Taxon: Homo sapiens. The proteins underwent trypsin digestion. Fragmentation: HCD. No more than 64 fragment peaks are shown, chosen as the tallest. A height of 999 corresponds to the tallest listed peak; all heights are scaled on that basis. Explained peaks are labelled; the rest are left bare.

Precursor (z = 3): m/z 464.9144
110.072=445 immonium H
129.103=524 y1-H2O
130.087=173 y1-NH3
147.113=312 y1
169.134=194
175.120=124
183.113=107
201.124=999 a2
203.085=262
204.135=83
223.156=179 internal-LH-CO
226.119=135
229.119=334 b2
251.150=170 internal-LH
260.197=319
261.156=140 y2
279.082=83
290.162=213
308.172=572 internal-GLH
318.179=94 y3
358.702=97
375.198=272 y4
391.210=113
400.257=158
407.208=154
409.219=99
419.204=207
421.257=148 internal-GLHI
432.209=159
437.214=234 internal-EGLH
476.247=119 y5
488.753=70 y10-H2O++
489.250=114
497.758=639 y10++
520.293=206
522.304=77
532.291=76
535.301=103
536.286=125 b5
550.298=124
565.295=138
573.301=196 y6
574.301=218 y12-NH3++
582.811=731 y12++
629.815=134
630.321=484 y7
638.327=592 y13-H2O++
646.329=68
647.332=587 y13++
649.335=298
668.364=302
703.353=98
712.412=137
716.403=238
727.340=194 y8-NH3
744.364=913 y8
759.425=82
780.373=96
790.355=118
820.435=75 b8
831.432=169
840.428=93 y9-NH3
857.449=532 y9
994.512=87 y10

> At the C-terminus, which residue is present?
Lysine (K)

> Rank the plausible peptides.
{"VEGLHINGPTGGNK": "99%"}